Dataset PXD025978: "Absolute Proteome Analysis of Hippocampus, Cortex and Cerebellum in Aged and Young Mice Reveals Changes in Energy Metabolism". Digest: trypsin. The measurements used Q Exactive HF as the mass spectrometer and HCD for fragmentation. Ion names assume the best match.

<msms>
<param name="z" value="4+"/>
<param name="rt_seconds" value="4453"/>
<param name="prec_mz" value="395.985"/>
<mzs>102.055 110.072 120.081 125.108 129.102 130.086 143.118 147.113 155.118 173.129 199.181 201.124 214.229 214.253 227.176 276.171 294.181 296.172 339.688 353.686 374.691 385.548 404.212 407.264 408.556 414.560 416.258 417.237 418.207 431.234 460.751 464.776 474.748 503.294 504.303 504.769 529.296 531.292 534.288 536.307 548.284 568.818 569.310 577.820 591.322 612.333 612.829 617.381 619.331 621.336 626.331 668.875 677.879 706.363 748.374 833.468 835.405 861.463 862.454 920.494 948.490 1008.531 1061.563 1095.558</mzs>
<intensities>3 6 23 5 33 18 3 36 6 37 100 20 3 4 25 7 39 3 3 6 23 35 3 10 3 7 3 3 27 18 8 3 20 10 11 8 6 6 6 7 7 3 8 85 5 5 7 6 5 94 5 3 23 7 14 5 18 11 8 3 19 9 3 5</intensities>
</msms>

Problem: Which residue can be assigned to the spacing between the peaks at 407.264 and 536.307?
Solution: The separation is 129.043, consistent with glutamate (E) at residue mass 129.043.

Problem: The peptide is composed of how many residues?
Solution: It has 13 residues.

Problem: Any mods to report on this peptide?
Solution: No, nothing to report.

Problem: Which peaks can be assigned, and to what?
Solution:
* 147.113 = y1 +K
* 294.181 = y2 +F
* 407.264 = y3 +I
* 536.307 = y4 +E
* 464.776 = y7^2 +RVH
* 529.296 = y8^2 +E
* 577.820 = y9^2 +P
* 385.548 = y9^3
* 621.336 = y10^2 +S
* 414.560 = y10^3
* 677.879 = y11^2 +L
* 227.176 = b2 +IL
* 129.102 = y1-H2O
* 130.086 = y1-NH3
* 276.171 = y2-H2O
* 568.818 = y9-H2O^2
* 569.310 = y9-NH3^2
* 612.333 = y10-H2O^2
* 612.829 = y10-NH3^2
* 668.875 = y11-H2O^2
* 199.181 = a2
* 173.129 = int(LS-CO)
* 201.124 = int(LS)
* 619.331 = int(PERVH)
* 748.374 = int(PERVHE)
* 102.055 = immonium E
* 110.072 = immonium H
* 120.081 = immonium F

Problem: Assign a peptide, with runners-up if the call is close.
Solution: ILLSPERVHEIFK (confidence 99%)

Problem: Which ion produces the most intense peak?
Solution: For m/z 199.181, the assignment is a2: the first 2 residues (IL), charge 1+, minus CO.